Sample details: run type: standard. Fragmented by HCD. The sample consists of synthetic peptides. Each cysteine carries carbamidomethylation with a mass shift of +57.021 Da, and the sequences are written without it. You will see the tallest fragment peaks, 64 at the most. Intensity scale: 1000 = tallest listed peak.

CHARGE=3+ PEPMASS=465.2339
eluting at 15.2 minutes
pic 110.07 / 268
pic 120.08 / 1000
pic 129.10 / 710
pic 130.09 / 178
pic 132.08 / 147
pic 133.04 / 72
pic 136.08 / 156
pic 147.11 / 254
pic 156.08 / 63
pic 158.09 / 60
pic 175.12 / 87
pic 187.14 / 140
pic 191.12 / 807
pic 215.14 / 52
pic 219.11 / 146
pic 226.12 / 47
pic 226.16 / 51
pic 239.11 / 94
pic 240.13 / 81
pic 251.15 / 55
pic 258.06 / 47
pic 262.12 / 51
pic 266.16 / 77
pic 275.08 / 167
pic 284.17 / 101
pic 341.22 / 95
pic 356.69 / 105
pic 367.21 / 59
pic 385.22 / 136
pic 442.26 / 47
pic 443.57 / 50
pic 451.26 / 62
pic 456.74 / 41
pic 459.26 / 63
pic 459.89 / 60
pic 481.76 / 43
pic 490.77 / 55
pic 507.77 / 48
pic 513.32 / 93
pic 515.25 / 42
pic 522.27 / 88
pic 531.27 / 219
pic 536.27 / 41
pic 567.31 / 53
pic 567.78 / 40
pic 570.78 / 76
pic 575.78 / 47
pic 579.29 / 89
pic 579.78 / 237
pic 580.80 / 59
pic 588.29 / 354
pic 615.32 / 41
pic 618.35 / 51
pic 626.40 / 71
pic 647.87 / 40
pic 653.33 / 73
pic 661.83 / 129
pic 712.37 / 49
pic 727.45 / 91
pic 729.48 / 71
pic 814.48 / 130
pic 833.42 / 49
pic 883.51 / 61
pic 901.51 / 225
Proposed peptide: AFNCSSTLKTHK
Probability correct: 0.99
Modifications: only the fixed ones | Formula: C59H96N18O19S | Mass error: -1.5 ppm | Intensity explained: 74% | Residues the ladder does not order: none
Marked peaks: Imm-H at 110.07, Imm-F at 120.08, y1-H2O at 129.10, y1-NH3 at 130.09, Imm-C(cam) at 133.04, y1 at 147.11, int(TL-CO) at 187.14, a2 at 191.12, int(TL) at 215.14, b2 at 219.11, int(TH) at 239.11, int(FN) at 262.12, y2-H2O at 266.16, int(NC) at 275.08, y2 at 284.17, y3-H2O at 367.21, y3 at 385.22, y8-H2O^2 at 442.26, y8^2 at 451.26, y4 at 513.32, y9-H2O^2 at 522.27, y9^2 at 531.27, y10-H2O^2 at 579.29, y10-NH3^2 at 579.78, y10^2 at 588.29, y5 at 626.40, y11^2 at 661.83, y6 at 727.45, y7 at 814.48, y8 at 901.51